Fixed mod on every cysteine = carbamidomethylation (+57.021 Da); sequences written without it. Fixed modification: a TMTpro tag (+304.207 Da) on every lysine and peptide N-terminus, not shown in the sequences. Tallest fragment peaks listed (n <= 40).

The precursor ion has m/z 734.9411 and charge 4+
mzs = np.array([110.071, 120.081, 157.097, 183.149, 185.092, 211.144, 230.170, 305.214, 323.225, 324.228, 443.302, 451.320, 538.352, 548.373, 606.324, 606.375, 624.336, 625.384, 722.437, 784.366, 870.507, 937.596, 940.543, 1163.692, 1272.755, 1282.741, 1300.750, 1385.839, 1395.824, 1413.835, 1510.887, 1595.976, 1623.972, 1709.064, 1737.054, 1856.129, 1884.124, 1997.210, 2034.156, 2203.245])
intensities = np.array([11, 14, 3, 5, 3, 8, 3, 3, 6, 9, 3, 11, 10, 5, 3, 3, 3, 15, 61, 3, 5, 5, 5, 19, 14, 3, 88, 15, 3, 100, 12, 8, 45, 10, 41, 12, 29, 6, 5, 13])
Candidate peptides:
  EKAPEHIPLLFIAFPSSK - near certain, 99%
Mods: only the fixed ones | Precursor mass error: -0.1 ppm | Matched intensity: 92% | Bonds covered: 13 of 17 | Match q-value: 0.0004 | Observed mass: 2935.735 Da | Order not shown by the fragments: E1-A3, P4-E5, A13-F14
Labelled peaks:
y1	451.320
y2	538.352
y3	625.384
y4	722.437
y6	940.543
b3	937.596
b5	1163.692
b6	1300.750
b7	1413.835
b8	1510.887
b9	1623.972
b10	1737.054
b11	1884.124
b12	1997.210
b6-H2O	1282.741
b7-H2O	1395.824
a6	1272.755
a7	1385.839
a9	1595.976
a10	1709.064
a11	1856.129
PS-CO internal	157.097
IP-CO internal	183.149
PS internal	185.092
IP internal	211.144
IPL internal	324.228
H immonium	110.071
F immonium	120.081
whole tag	305.214

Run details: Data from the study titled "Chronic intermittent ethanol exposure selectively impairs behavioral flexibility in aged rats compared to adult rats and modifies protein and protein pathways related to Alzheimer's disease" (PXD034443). The sample material stems from Rattus norvegicus. Sample conditions: material: hippocampus; time: young adult (8 weeks old at start); tmt mix: ethanol gavage and water gavage rats; fraction: 20. Proteolytic enzyme: trypsin. Instrument = Q Exactive HF.